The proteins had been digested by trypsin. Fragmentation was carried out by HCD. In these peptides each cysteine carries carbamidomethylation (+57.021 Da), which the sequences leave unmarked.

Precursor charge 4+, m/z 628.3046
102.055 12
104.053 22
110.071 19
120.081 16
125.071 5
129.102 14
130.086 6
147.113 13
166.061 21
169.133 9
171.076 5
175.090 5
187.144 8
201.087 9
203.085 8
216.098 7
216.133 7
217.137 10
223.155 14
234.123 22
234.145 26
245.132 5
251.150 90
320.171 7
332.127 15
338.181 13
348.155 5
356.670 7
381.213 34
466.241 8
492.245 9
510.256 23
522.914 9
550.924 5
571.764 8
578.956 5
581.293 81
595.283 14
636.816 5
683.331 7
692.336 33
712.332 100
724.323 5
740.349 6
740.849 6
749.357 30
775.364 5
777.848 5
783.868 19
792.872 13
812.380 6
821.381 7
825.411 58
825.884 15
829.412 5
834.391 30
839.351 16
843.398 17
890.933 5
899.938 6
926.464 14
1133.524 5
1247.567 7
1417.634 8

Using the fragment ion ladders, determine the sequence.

The precursor ion at m/z 628.3046 carries charge 4+, so its neutral mass is 2509.189 Da.

y ladder as read from the C-terminus, with water plus a proton (19.018) as the base:
y1 147.113: +128.095 = K
y2 234.145: +87.032 = S
y3 381.213: +147.068 = F
y4 510.256: +129.043 = E
y5 581.293: +71.037 = A
y6 712.332: +131.039 = M
y7 825.411: +113.079 = L/I
y8 926.464: +101.053 = T
MH+ minus the last y ion: 1583.73 = an unassigned stretch

The b-ion series, read from the N-terminus, with a start of 1.007 (one proton):
b2 251.150: +250.143 = possibly H + L/I (order not shown)
b3 338.181: +87.031 = S
b4 466.241: +128.060 = Q
b5 595.283: +129.042 = E
b6 724.323: +129.040 = E
b7 839.351: +115.028 = D

Given the precursor mass, the b ion at 839.351 and the y ion at 926.464 break bonds that are 745.39 apart: an unassigned stretch

What the steps support is {250.143}SQEED{745.39}TLMAEFSK; they leave the rest open. L is written for L/I.

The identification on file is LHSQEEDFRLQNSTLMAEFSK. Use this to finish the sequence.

250.143: LH, 250.143 by calculation
745.39: FRLQNS, 745.387 by calculation
Calculated mass 2509.191 Da; observed 2509.189 Da.

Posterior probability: 0.99
Peak assignments:
m/z 712.33: y6
m/z 251.15: b2
m/z 581.29: y5
m/z 825.41: y7
m/z 381.21: y3
m/z 692.34: b11^2+
m/z 749.36: b12^2+
m/z 834.39: b14-H2O^2+
m/z 234.15: y2
m/z 510.26: y4
m/z 104.05: imm. M
m/z 110.07: imm. H
m/z 783.87: b13-H2O^2+
m/z 843.40: b14^2+
m/z 120.08: imm. F
m/z 839.35: b7
m/z 332.13: internal MAE
m/z 223.16: a2
m/z 595.28: b5
m/z 129.10: y1-H2O
m/z 926.46: y8
m/z 147.11: y1
m/z 338.18: b3
m/z 792.87: b13^2+
m/z 102.06: imm. E
m/z 217.14: internal LM-CO
m/z 492.25: y4-H2O
m/z 201.09: internal AE
m/z 466.24: b4
m/z 571.76: b9^2+
m/z 203.09: internal MA
m/z 683.33: b11-H2O^2+
m/z 320.17: b3-H2O
m/z 216.13: y2-H2O
m/z 216.10: internal SQ
m/z 356.67: y6^2+
m/z 740.85: b12-NH3^2+
m/z 899.94: b15^2+
m/z 740.35: b12-H2O^2+
m/z 130.09: y1-NH3
m/z 245.13: internal LM
m/z 890.93: b15-H2O^2+
m/z 348.16: y6-NH3^2+
m/z 175.09: internal MA-CO
m/z 724.32: b6